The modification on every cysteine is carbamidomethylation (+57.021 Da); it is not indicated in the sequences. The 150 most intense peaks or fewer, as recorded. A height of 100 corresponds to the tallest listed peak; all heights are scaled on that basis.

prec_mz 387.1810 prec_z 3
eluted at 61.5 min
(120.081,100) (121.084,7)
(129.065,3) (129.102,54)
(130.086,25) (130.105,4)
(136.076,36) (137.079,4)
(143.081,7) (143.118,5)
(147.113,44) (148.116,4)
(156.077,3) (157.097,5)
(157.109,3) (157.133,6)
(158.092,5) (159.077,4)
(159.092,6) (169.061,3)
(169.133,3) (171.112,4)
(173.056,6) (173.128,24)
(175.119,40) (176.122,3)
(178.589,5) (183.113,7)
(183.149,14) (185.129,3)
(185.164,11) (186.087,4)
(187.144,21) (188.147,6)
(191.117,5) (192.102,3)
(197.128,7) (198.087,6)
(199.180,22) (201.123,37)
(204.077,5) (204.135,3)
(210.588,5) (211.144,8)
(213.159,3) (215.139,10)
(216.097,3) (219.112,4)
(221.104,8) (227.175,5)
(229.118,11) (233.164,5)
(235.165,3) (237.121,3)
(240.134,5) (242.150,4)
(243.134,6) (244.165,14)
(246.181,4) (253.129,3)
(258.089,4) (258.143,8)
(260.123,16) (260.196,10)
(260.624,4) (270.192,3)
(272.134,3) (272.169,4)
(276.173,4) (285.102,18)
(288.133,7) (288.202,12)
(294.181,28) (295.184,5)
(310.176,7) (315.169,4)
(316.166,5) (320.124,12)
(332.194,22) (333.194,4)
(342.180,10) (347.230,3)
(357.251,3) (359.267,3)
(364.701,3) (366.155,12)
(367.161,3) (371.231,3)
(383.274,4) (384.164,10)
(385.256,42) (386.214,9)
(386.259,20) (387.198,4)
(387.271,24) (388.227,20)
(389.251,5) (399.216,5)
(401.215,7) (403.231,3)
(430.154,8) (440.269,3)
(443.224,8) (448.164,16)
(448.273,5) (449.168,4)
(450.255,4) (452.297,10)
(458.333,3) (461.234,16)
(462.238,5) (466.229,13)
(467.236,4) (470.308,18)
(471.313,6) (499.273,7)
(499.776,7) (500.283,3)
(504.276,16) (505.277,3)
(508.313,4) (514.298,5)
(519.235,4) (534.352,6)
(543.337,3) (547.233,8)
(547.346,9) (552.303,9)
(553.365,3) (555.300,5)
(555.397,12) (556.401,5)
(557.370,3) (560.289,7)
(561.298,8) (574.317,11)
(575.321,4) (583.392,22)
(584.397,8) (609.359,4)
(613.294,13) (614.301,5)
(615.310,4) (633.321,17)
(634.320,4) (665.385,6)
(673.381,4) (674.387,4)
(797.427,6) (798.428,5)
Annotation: F immonium = 120.081; y1-H2O = 129.102; y1 = 147.113; Y immonium = 136.076; y2 = 294.181; y1-NH3 = 130.086; b2 = 285.102; b3 = 448.164; y4 = 466.229; y5 = 613.294; internal-FGD = 320.124; b3-CH4SO = 384.164; b4 = 547.233; b3-H2O = 430.154; b2-CH4SO = 221.104; F immonium M+1 = 121.084; y5 M+1 = 614.301; y2 M+1 = 295.184; b3 M+1 = 449.168; y5 M+2 = 615.310; y4 M+1 = 467.236; y1-H2O M+1 = 130.105; a4 = 519.235; y1 M+1 = 148.116; Y immonium M+1 = 137.079; y2-H2O = 276.173
Shortlist:
- HM[Oxidation]YVFGDFK	99%
Mods: oxidation on M2; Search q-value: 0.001; Organism: Homo sapiens; Neutral mass: 1158.521 Da

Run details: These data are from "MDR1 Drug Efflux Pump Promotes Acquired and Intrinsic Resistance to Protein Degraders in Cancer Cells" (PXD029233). organism=Homo sapiens. Experimental condition: strain: SUM159; material: cancer cells; resistance: MZ1-resistant; extract: total proteome. Proteolysis was carried out with trypsin. The spectra were recorded with HCD fragmentation.